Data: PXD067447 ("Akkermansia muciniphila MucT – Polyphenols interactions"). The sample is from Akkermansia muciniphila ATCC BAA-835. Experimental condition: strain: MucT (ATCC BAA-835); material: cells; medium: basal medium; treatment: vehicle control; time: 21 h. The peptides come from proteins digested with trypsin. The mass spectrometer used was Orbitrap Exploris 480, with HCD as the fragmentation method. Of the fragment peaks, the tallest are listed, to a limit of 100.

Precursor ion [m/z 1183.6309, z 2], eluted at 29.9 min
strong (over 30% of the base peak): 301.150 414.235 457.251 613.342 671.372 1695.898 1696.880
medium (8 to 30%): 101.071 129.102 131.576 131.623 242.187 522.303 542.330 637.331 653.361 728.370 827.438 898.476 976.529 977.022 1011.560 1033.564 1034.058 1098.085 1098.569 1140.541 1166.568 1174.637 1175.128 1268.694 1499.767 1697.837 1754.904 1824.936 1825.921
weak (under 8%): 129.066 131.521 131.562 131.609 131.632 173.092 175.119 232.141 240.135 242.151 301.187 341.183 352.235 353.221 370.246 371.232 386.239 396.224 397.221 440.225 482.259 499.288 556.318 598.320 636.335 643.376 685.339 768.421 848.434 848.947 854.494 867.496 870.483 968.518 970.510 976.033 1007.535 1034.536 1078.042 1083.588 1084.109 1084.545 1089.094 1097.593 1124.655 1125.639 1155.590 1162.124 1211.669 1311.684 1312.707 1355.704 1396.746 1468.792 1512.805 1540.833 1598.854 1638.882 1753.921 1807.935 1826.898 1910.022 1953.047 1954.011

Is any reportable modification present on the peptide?
No reportable modification.

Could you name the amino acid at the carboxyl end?
That is arginine (R).

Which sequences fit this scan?
1. TAQLKEPVCQGSLLAVDGVPGAGR	99%

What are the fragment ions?
671.372  b6
457.251  y5
613.342  y7
1695.898  y18
301.150  b3
414.235  b4
1175.128  precursor-17(2+)
653.361  b6-18
977.022  y20(2+)
728.370  y8
101.071  imm Q
1824.936  y19
898.476  y10
542.330  b5
1268.694  y14
1034.058  y21(2+)+i
1499.767  y16
1174.637  precursor-18(2+)
827.438  y9
242.187  int. LK
1033.564  y21(2+)
1098.085  y22(2+)+i
1011.560  y11
1098.569  b10
386.239  a4
175.119  y1
867.496  b8
643.376  a6
1753.921  b17
1396.746  y15
1097.593  y22(2+)
1910.022  b19
1211.669  y13
173.092  b2
242.151  int. QL
1089.094  y22-17(2+)
129.066  int. GA
1124.655  y12
1953.047  y20
440.225  y5-17
970.510  b9
1468.792  b14
370.246  int. QLK
499.288  int. QLKE
371.232  int. LKE
1355.704  b13
232.141  y2
1807.935  y19-17
1598.854  y17
556.318  y6
1638.882  b16
768.421  b7
848.434  y18(2+)
396.224  b4-18
353.221  int. LKE-18
968.518  y20-17(2+)
1155.590  b11

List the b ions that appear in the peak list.
b2, b3, b4, b5, b6, b7, b8, b9, b10, b11, b13, b14, b16, b17 and b19.

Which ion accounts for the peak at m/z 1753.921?
The signal at m/z 1753.921 corresponds to b17, namely the first 17 residues (TAQLKEPVCQGSLLAVD), charge 1+.

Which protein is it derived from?
exo-alpha-sialidase (Amuc_1835, B2UN42), residues 569 to 592.